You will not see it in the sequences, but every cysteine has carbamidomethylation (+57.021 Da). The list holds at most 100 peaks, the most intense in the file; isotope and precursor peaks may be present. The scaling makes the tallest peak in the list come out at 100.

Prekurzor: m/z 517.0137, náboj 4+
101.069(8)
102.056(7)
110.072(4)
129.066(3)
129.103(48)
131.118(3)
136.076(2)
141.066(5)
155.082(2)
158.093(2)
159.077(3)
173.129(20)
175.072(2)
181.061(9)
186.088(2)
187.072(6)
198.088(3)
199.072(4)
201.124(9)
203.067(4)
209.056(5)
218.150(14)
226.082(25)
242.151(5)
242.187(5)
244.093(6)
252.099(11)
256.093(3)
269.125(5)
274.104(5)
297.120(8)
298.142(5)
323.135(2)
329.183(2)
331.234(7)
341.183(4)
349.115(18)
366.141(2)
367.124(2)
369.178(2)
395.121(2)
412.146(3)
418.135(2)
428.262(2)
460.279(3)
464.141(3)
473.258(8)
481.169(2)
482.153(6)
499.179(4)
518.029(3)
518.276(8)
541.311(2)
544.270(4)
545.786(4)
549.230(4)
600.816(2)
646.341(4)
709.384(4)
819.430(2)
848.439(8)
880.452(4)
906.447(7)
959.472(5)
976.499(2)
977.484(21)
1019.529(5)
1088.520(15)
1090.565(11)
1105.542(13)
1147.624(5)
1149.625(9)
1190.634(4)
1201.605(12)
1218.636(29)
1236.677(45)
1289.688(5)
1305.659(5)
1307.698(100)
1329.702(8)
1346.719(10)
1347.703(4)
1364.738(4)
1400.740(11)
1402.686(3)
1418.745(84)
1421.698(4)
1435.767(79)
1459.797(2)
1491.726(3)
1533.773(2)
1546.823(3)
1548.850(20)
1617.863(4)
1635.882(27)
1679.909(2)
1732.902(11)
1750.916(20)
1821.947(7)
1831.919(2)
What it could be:
1. ENADSLQASLRPHADELKA: firm, 99%
Elemental formula: C86H141N27O32; Theoretical neutral mass: 2064.0236 Da; Cleavages seen: 12 of 18; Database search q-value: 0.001; From protein: Apolipoprotein A-IV (APOA4, P06727); Protein positions: 170-188; Protein's organism: Homo sapiens; Neutral mass: 2064.026 Da
Identified fragments: a1 at 102.056, H immonium at 110.072, int(AS-H2O) at 141.066, int(NA-CO) at 158.093, int(AS) at 159.077, int(DS-CO) at 175.072, int(NA) at 186.088, int(AD) at 187.072, y2-NH3 at 201.124, int(DS) at 203.067, y2 at 218.150, b2-H2O at 226.082, int(LQ) at 242.151, int(LK) at 242.187, b2 at 244.093, int(ADS-H2O) at 256.093, int(ADS) at 274.104, b3-H2O at 297.120, int(SLQ) at 329.183, y3 at 331.234, b4-H2O at 412.146, int(ASLR) at 428.262, y4 at 460.279, b5-H2O at 499.179, y6 at 646.341, y13-H2O²⁺ at 709.384, y8 at 880.452, y9-NH3 at 1019.529, y11 at 1236.677, y12-H2O at 1289.688, y12 at 1307.698, y13-NH3 at 1418.745, y13 at 1435.767, y14 at 1548.850, y15-H2O at 1617.863, y15 at 1635.882, y16-H2O at 1732.902, y16 at 1750.916, y17 at 1821.947

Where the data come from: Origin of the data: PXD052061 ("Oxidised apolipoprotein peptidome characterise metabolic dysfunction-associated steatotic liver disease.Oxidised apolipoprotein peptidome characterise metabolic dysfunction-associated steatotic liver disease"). The sample derives from Homo sapiens. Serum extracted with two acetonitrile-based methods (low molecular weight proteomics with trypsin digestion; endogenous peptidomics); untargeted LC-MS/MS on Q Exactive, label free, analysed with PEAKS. Undigested sample; no protease applied. Measured on Q Exactive.